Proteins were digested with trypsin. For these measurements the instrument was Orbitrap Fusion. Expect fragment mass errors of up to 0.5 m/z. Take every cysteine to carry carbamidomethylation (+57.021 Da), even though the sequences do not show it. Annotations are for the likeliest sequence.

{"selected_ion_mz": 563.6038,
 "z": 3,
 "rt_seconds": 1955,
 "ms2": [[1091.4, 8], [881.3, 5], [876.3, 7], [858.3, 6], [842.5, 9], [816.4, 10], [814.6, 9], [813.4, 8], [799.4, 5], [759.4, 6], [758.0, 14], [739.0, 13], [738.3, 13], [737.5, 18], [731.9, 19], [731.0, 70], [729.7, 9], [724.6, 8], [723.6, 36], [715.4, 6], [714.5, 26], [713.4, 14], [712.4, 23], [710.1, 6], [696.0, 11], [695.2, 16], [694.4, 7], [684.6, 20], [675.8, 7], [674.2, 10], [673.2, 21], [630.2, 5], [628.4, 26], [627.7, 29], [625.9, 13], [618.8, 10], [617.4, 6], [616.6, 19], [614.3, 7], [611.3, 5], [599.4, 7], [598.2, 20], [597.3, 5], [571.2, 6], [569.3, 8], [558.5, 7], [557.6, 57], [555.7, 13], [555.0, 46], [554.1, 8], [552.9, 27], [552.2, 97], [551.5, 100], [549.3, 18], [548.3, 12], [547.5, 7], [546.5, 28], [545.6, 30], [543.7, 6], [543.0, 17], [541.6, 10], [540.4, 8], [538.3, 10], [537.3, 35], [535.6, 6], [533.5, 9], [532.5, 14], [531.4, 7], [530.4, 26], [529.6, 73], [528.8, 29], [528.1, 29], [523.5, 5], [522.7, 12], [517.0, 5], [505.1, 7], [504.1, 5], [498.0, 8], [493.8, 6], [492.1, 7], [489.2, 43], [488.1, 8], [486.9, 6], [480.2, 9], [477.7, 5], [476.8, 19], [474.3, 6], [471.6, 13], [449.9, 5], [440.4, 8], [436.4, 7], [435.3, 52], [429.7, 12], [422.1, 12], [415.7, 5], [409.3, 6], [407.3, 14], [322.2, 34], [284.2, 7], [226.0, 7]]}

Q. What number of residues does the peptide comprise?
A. It has 14 residues.

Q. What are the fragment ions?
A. 322.2 (y2); 435.3 (y3); 598.2 (y4); 712.4 (y5); 813.4 (y6); 407.3 (y6 2+); 532.5 (y8 2+); 723.6 (y12 2+); 440.4 (b4); 569.3 (b5); 876.3 (b8); 1091.4 (b10); 627.7 (b11 2+); 684.6 (b12 2+); 758.0 (b13 2+); 694.4 (y5-H2O); 226.0 (b2-H2O); 537.3 (b10-H2O 2+); 557.6 (parent-H2O 3+); 436.4 (y3 iso1); 599.4 (y4 iso1)

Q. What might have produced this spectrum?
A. {"ENPVEGSYTNYLFR": 0.99}

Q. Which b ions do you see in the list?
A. b4, b5, b8, b10, b11, b12 and b13.

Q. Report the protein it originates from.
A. Histidine biosynthesis bifunctional protein HisIE (hisI, A0AAC9QSN9), residues 131 to 144; it is shared, with other genes numbering 1.

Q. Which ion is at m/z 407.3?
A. m/z 407.3: y6 2+, the last 6 residues (TNYLFR), charge 2+.

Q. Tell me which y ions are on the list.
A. y2, y3, y4, y5, y6, y8 and y12.